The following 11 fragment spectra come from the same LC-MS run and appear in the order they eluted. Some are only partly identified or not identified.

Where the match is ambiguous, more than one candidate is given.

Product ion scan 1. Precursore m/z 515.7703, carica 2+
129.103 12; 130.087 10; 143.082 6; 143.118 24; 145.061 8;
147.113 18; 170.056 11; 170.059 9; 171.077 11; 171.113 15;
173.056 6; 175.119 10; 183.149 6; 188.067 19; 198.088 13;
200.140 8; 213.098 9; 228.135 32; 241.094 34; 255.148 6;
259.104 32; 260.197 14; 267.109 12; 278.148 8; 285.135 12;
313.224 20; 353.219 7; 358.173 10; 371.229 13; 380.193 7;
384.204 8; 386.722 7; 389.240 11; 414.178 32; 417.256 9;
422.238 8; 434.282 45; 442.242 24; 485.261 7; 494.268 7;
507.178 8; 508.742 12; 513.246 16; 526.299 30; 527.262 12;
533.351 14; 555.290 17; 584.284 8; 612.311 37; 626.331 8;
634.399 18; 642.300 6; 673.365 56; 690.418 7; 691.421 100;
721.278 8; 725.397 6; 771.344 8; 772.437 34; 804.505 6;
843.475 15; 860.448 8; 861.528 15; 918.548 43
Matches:
1. [Carbamyl]-GSAVFHEIK [very likely]
PTMs: carbamylation on the N-terminus
Bonds covered: 7 of 8
Protein: Cartilage intermediate layer protein 1 (CILP, O75339)
Interpreted peaks:
147.113  y1 +K
260.197  y2 +I
389.240  y3 +E
526.299  y4 +H
673.365  y5 +F
772.437  y6 +V
386.722  y6^2
843.475  y7 +A
422.238  y7^2
188.067  b2 +[Carbamyl]-GS
259.104  b3 +A
358.173  b4 +V
642.300  b6 +FH
771.344  b7 +E
129.103  y1-H2O
130.087  y1-NH3
371.229  y3-H2O
170.056  b2-H2O
241.094  b3-H2O
380.193  internal-HEI
384.204  internal-VFH
414.178  internal-FHE
513.246  internal-VFHE
527.262  internal-FHEI

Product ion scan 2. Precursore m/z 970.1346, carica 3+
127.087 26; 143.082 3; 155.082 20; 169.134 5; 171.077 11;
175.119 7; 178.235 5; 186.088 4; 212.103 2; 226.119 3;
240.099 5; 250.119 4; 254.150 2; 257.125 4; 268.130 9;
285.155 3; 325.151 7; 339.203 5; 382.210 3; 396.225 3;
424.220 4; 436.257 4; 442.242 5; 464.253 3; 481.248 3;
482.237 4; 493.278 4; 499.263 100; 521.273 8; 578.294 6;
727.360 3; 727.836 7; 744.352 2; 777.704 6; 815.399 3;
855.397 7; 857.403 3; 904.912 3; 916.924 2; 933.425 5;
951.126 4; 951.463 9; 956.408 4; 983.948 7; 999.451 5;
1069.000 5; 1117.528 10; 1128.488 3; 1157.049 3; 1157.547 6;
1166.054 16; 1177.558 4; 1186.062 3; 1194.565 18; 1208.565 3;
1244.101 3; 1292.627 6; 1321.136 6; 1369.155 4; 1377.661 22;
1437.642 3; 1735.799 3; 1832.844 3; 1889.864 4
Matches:
1. GPP[Oxidation]GPVGPPGLTGPAGEP[Oxidation]GREGSP[Oxidation]GADGPP[Oxidation]GR [likely]
Interpreted peaks:
175.119  y1 +R
442.242  y4 +PP[Oxidation]G
499.263  y5 +G
855.397  y9
999.451  y11 +GS
1128.488  y12 +E
727.836  y15^2 +P[Oxidation]GR
904.912  y19^2
933.425  y20^2 +G
983.948  y21^2 +T
1069.000  y23^2 +GL
1117.528  y24^2 +P
1166.054  y25^2 +P
1194.565  y26^2 +G
1244.101  y27^2 +V
1292.627  y28^2 +P
1321.136  y29^2 +G
1377.661  y30^2 +P[Oxidation]
951.126  y31^3 +P
155.082  b2 +GP
268.130  b3 +P[Oxidation]
325.151  b4 +G
521.273  b6 +PV
578.294  b7 +G
482.237  y5-NH3
1437.642  y15-NH3
1157.049  y25-H2O^2
1157.547  y25-NH3^2
1186.062  y26-NH3^2
1369.155  y30-NH3^2
250.119  b3-H2O
127.087  a2
493.278  a6
143.082  internal-P[Oxidation]G-CO
171.077  internal-P[Oxidation]G
226.119  internal-GPA
254.150  internal-GPV
424.220  internal-P[Oxidation]GPVG
464.253  internal-PP[Oxidation]GPV
951.463  y31^3 M+1

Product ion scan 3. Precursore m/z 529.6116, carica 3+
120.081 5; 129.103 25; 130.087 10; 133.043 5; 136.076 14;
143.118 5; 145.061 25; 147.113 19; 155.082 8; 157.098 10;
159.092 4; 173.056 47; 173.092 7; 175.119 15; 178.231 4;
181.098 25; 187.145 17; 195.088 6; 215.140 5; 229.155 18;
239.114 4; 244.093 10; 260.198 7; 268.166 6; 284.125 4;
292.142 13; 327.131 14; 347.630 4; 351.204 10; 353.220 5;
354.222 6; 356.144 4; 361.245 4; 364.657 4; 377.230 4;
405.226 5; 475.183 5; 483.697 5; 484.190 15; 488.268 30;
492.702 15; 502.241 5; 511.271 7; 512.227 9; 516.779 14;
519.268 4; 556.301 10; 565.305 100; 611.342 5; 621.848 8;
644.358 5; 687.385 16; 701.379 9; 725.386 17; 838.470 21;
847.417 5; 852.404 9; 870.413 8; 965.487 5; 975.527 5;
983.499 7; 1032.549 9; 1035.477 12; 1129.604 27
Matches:
1. [Carbamyl]-EATIPGHLNSYTIK [very likely]
PTMs: carbamylation on the N-terminus
Bonds covered: 12 of 13
Protein: Fibronectin (FN1, P02751)
Interpreted peaks:
147.113  y1 +K
260.198  y2 +I
361.245  y3 +T
611.342  y5 +SY
725.386  y6 +N
838.470  y7 +L
975.527  y8 +H
488.268  y8^2
1032.549  y9 +G
516.779  y9^2
1129.604  y10 +P
565.305  y10^2
621.848  y11^2 +I
173.056  b1 +[Carbamyl]-E
244.093  b2 +A
129.103  y1-H2O
130.087  y1-NH3
556.301  y10-H2O^2
327.131  b3-H2O
145.061  a1
155.082  internal-PG
173.092  internal-AT
187.145  internal-TI-CO
195.088  internal-GH
215.140  internal-TI
268.166  internal-IPG
292.142  internal-PGH
405.226  internal-IPGH
519.268  internal-PGHLN
136.076  Imm-Y

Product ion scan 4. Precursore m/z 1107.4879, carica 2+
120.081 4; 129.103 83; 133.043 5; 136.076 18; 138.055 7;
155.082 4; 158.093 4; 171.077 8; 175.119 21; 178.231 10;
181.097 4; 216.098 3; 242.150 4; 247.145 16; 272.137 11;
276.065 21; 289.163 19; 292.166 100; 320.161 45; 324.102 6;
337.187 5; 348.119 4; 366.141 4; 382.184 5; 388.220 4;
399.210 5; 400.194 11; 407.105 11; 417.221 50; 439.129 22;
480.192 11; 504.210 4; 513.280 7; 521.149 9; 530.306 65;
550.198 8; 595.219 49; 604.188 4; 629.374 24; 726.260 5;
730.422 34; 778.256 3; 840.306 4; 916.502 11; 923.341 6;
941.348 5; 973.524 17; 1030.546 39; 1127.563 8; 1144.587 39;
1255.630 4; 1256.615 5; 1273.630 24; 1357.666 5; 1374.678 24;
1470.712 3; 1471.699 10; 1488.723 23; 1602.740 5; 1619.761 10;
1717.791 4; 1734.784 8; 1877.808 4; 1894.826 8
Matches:
1. [Carbamidomethyl]-VYC[Carbamidomethyl]DMNTENGGWTVIQNR [likely]
Interpreted peaks:
175.119  y1 +R
289.163  y2 +N
417.221  y3 +Q
530.306  y4 +I
629.374  y5 +V
730.422  y6 +T
916.502  y7 +W
973.524  y8 +G
1030.546  y9 +G
1144.587  y10 +N
1273.630  y11 +E
1374.678  y12 +T
1488.723  y13 +N
1619.761  y14 +M
1734.784  y15 +D
1894.826  y16 +C[Carbamidomethyl]
320.161  b2 +[Carbamidomethyl]-VY
480.192  b3 +C[Carbamidomethyl]
595.219  b4 +D
726.260  b5 +M
840.306  b6 +N
941.348  b7 +T
158.093  y1-NH3
272.137  y2-NH3
399.210  y3-H2O
400.194  y3-NH3
513.280  y4-NH3
1127.563  y10-NH3
1255.630  y11-H2O
1256.615  y11-NH3
1470.712  y13-H2O
1471.699  y13-NH3
1602.740  y14-NH3
1877.808  y16-NH3
923.341  b7-H2O
129.103  a1
292.166  a2
216.098  internal-NT
242.150  internal-IQ
276.065  internal-C[Carbamidomethyl]D
324.102  internal-YC[Carbamidomethyl]
407.105  internal-C[Carbamidomethyl]DM
439.129  internal-YC[Carbamidomethyl]D
521.149  internal-C[Carbamidomethyl]DMN
133.043  Imm-C(cam)
136.076  Imm-Y

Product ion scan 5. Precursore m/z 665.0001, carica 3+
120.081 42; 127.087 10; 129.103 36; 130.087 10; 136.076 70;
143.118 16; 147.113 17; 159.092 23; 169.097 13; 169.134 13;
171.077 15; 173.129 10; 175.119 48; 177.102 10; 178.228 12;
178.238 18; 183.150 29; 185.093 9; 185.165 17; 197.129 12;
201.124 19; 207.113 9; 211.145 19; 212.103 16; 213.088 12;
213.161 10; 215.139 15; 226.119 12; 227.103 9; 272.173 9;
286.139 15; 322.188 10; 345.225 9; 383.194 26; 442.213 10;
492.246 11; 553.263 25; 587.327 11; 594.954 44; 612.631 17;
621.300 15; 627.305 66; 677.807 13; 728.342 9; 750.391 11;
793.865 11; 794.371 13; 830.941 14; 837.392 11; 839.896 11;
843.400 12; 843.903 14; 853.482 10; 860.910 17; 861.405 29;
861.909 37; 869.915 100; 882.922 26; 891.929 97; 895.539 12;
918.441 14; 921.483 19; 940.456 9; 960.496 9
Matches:
1. IPPVNTNLENLYLQGNR with a calcium ion in place of two protons (+37.947 Da) (unlocalised) [toss-up]
Interpreted peaks:
175.119  y1 +R
587.327  y5
750.391  y6 +Y
793.865  y13^2
843.400  y14^2 +V
891.929  y15^2 +P
594.954  y15^3
940.456  y16^2 +P
627.305  y16^3
211.145  b2 +IP
960.496  y8-NH3
677.807  y11-NH3^2
882.922  y15-H2O^2
183.150  a2
136.076  Imm-Y
794.371  y13^2 M+1
843.903  y14^2 M+1

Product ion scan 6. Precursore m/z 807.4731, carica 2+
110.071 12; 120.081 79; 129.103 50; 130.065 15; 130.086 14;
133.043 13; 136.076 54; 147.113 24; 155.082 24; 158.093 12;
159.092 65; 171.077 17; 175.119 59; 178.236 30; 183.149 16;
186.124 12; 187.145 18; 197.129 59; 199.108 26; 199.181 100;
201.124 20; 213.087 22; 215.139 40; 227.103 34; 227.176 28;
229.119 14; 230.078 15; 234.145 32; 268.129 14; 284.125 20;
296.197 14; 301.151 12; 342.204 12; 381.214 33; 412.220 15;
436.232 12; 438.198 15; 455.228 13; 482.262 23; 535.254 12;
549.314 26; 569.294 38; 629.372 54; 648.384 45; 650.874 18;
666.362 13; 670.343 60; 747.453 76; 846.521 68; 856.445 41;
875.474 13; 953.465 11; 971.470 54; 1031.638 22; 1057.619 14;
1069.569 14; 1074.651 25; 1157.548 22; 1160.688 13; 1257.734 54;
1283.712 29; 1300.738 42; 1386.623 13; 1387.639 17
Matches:
1. ITVPEGK[Carbamyl]VVVLNFR [very likely]
PTMs: carbamylation on K7
Bonds covered: 9 of 13
Protein: Procollagen C-endopeptidase enhancer 2 (PCOLCE2, Q9UKZ9)
Interpreted peaks:
175.119  y1 +R
436.232  y3 +NF
549.314  y4 +L
648.384  y5 +V
747.453  y6 +V
846.521  y7 +V
1074.651  y9 +GK[Carbamyl]
1300.738  y11 +PE
650.874  y11^2
215.139  b2 +IT
158.093  y1-NH3
1057.619  y9-NH3
1283.712  y11-NH3
197.129  b2-H2O
296.197  b3-H2O
187.145  a2
284.125  internal-PEG
455.228  internal-PEGK[Carbamyl]
120.081  Imm-F

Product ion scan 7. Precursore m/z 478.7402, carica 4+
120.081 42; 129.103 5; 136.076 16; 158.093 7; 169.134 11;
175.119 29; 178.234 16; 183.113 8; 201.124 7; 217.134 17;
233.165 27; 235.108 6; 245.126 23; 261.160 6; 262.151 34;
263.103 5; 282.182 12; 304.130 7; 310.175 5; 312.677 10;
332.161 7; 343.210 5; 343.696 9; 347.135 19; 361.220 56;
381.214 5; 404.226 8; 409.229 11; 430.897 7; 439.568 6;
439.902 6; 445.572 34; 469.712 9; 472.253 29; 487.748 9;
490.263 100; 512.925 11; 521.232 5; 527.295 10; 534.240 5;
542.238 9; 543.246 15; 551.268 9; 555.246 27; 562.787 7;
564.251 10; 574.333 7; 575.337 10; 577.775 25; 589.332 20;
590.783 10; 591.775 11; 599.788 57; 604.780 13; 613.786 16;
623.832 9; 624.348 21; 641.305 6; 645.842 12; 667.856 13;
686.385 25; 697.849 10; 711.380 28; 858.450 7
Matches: none found

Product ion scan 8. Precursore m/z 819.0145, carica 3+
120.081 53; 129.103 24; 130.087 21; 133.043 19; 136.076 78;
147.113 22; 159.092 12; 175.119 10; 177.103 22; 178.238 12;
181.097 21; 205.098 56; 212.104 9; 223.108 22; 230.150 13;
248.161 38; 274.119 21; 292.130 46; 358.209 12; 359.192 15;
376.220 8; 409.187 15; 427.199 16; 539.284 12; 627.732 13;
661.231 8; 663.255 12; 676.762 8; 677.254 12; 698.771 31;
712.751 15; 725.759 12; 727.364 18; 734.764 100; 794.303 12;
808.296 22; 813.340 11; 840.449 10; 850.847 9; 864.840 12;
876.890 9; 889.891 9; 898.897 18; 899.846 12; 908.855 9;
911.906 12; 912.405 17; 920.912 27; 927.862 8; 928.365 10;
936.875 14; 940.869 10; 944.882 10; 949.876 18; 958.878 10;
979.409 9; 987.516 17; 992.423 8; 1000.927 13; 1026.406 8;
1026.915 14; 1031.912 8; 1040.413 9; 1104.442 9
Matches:
1. FGSYC[Carbamidomethyl]PTTC[Carbamidomethyl]GIADFLSTYQTK, carrying a calcium ion in place of two protons (+37.947 Da) at an undetermined site [very likely]
Protein: Fibrinogen gamma chain (FGG, P02679)
Interpreted peaks:
147.113  y1 +K
248.161  y2 +T
376.220  y3 +Q
539.284  y4 +Y
727.364  y6 +ST
840.449  y7 +L
987.516  y8 +F
920.912  y16^2
1000.927  y17^2 +C[Carbamidomethyl]
205.098  b2 +FG
292.130  b3 +S
129.103  y1-H2O
130.087  y1-NH3
230.150  y2-H2O
358.209  y3-H2O
359.192  y3-NH3
911.906  y16-H2O^2
912.405  y16-NH3^2
274.119  b3-H2O
177.103  a2
120.081  Imm-F
133.043  Imm-C(cam)
136.076  Imm-Y

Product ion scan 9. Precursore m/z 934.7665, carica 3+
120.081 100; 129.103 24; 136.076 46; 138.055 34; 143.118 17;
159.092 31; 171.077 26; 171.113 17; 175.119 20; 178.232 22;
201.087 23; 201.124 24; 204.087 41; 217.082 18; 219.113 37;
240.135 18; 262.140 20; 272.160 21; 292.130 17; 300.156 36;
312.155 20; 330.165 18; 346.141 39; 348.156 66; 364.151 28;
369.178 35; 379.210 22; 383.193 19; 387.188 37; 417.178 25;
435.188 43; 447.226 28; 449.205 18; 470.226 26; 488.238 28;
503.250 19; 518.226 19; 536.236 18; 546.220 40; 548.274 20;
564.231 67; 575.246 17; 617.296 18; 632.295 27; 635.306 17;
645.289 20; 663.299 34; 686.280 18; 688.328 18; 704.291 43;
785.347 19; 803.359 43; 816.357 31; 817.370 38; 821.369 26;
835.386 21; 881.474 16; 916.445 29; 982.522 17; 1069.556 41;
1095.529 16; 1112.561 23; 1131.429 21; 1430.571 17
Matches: not identified

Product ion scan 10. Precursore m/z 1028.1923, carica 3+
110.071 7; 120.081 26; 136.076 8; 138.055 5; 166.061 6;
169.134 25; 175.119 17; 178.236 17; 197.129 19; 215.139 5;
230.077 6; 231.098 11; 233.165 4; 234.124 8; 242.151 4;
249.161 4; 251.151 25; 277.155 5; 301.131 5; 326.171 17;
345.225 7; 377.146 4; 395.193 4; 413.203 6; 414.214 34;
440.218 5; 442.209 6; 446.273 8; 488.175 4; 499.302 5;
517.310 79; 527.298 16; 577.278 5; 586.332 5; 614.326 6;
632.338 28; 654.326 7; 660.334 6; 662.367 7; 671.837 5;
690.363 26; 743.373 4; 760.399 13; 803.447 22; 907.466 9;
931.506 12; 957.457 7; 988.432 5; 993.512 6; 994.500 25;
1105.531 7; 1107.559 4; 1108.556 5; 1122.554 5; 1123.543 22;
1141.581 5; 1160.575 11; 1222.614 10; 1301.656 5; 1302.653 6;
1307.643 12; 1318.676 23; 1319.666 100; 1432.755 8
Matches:
1. IHYLYLQN[Deamidated]NFITELPVESFQN[Deamidated]ATGLR [toss-up]
2. IHYLYLQNN[Deamidated]FITELPVESFQN[Deamidated]ATGLR [toss-up]
Protein: Prolargin (PRELP, P51888)
Interpreted peaks, assuming the first:
175.119  y1 +R
345.225  y3 +GL
446.273  y4 +T
517.310  y5 +A
632.338  y6 +N[Deamidated]
760.399  y7 +Q
907.466  y8 +F
994.500  y9 +S
1123.543  y10 +E
1222.614  y11 +V
1319.666  y12 +P
660.334  y12^2
1432.755  y13 +L
251.151  b2 +IH
414.214  b3 +Y
527.298  b4 +L
690.363  b5 +Y
803.447  b6 +L
931.506  b7 +Q
1160.575  b9 +N[Deamidated]N
1307.643  b10 +F
654.326  b10^2
499.302  y5-H2O
614.326  y6-H2O
743.373  y7-NH3
1105.531  y10-H2O
1301.656  y12-H2O
662.367  a5
169.134  internal-PV-CO
197.129  internal-PV
215.139  internal-IT
230.077  internal-N[Deamidated]N
231.098  internal-TE
242.151  internal-LQ
249.161  internal-YL-CO
277.155  internal-YL
301.131  internal-HY
326.171  internal-PVE
377.146  internal-N[Deamidated]NF
413.203  internal-PVES
440.218  internal-YLY
577.278  internal-HYLY
110.071  Imm-H
120.081  Imm-F
136.076  Imm-Y
1302.653  y12-H2O M+1

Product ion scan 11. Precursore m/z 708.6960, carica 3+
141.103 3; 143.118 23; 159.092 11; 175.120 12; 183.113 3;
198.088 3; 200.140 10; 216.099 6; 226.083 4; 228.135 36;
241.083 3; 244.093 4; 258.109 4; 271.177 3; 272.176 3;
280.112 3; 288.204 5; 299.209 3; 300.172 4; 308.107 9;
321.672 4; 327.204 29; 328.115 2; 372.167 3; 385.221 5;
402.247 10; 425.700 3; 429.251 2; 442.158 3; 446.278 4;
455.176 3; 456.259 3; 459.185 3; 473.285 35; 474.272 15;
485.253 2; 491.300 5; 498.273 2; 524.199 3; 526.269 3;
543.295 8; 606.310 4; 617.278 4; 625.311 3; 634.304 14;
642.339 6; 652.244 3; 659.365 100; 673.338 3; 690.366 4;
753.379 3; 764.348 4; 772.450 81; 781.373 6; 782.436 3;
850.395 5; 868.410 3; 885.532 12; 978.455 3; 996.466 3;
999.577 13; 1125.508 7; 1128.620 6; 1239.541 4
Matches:
1. [Carbamidomethyl]-LGVFC[Carbamidomethyl]FSQENIIWANLR [likely]
Interpreted peaks:
175.120  y1 +R
288.204  y2 +L
402.247  y3 +N
473.285  y4 +A
659.365  y5 +W
772.450  y6 +I
885.532  y7 +I
999.577  y8 +N
1128.620  y9 +E
228.135  b2 +[Carbamidomethyl]-LG
327.204  b3 +V
474.272  b4 +F
634.304  b5 +C[Carbamidomethyl]
781.373  b6 +F
868.410  b7 +S
996.466  b8 +Q
1125.508  b9 +E
1239.541  b10 +N
271.177  y2-NH3
385.221  y3-NH3
642.339  y5-NH3
321.672  y5-NH3^2
456.259  b4-H2O
850.395  b7-H2O
978.455  b8-H2O
143.118  a1
200.140  a2
299.209  a3
446.278  a4
606.310  a5
753.379  a6
198.088  internal-SQ-H2O
216.099  internal-SQ
226.083  internal-EN-H2O
244.093  internal-EN
258.109  internal-QE
272.176  internal-IW-CO
280.112  internal-FC[Carbamidomethyl]-CO
300.172  internal-IW
308.107  internal-FC[Carbamidomethyl]
372.167  internal-WAN
455.176  internal-FC[Carbamidomethyl]F
459.185  internal-SQEN
485.253  internal-IWAN
159.092  Imm-W

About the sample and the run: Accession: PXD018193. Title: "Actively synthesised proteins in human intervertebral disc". The origin of the sample is Homo sapiens. The sample: material: nucleus pulposus; treatment: ex vivo explant culture with heavy arginine and lysine in hypoxia (1% oxygen); time: 7 days; medium: arginine- and lysine-free alpha-MEM with 10% dialysed FBS, Arg6 and Lys4. Protein digestion was performed with trypsin. Instrument = Orbitrap Fusion Lumos; fragmentation = HCD.